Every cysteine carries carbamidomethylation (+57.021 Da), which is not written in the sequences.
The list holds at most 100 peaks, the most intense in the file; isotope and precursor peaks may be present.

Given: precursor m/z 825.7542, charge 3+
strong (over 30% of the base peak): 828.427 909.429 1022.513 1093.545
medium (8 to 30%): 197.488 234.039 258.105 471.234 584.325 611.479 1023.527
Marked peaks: y7 = 909.43, y8 +L = 1022.51, y9 +A = 1093.55, b4 = 471.23, b5 +L = 584.33, b7 +PF = 828.43, int. QE = 258.11
Best candidate: SVHFLPFPTVQEALFDTEIER, probability 90%
Modifications: none
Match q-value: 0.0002
Neutral mass: 2474.241 Da

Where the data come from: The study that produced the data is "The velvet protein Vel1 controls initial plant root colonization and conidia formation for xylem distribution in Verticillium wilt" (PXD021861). The sample comes from Verticillium dahliae JR2. Conditions of this sample: strain: JR2; material: mycelium; medium: potato dextrose medium; time: 72 h growth; extract: GFP-Trap affinity pull-down. Digest: trypsin. Instrument: Q Exactive HF. Processing: isotope clusters collapsed and converted to charge 1; other peaks left as measured.